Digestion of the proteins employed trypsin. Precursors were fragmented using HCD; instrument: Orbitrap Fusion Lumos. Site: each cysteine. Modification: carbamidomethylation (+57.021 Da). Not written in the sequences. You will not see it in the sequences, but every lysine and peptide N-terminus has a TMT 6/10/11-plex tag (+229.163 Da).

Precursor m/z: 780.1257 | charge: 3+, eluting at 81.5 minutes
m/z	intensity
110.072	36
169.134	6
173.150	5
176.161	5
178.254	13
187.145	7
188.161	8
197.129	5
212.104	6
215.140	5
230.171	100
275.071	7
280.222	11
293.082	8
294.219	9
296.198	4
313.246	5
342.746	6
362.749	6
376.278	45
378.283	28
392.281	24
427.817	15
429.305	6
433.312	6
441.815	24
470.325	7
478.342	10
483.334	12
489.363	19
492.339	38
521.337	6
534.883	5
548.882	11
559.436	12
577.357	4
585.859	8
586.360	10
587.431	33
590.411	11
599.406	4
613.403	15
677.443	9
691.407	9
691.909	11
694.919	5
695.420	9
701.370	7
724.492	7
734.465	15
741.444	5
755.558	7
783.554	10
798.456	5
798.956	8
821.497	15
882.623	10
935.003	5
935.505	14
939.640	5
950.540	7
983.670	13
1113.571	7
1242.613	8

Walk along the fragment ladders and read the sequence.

The precursor m/z of 780.1257 at charge 3+ translates to a neutral mass of 2337.355 Da.

With water plus a proton (19.018) as the starting point, the y ladder from the C-terminus reads:
y1 376.278: +357.260 = K(+229.16)
y2 489.363: +113.085 = L/I
y3 590.411: +101.048 = T
y4 677.443: +87.032 = S
y5 734.465: +57.022 = G
y6 821.497: +87.032 = S
y7 950.540: +129.043 = E
y8 1113.571: +163.031 = M(+31.99)
y9 1242.613: +129.042 = E
Difference between MH+ and the last y ion: 1095.75 = a gap (residues unknown)

b ladder, starting at 1.007 for a proton, read from the N-terminus:
b1 587.431: +586.424 = K(+229.16) with the terminal +229.16
b3 783.554: +196.123 = a gap that may be P + V (this step gives no order)
b4 882.623: +99.069 = V
b5 983.670: +101.047 = T

From b 983.670, y 1242.613 and the neutral mass: 113.09 = L/I

Partial sequence: K<196.123>VTLEM[Dioxidation]ESGSTLK. L is written for L/I.

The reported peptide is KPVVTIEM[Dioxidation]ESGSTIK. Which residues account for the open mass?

PV weighs 196.121, for the gap of 196.123.
Whole peptide: calculated 2337.343 Da, measured 2337.355.

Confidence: fairly high, 90%
Labelled peaks: 169.134 = int(PV-CO), 187.145 = int(TI-CO), 197.129 = int(PV), 215.140 = int(TI), 230.171 = whole tag, 275.071 = int(EM[Dioxidation]-H2O), 293.082 = int(EM[Dioxidation]), 294.219 = b1^2+, 296.198 = int(PVV), 342.746 = b2^2+, 376.278 = y1, 392.281 = b3^2+, 441.815 = b4^2+, 483.334 = b5-H2O^2+, 489.363 = y2, 492.339 = b5^2+, 548.882 = b6^2+, 559.436 = a1, 587.431 = b1, 590.411 = y3, 613.403 = b7^2+, 677.443 = y4, 694.919 = b8^2+, 695.420 = b8^2+ isotope, 734.465 = y5, 755.558 = a3, 783.554 = b3, 821.497 = y6, 882.623 = b4, 950.540 = y7, 983.670 = b5, 1113.571 = y8, 1242.613 = y9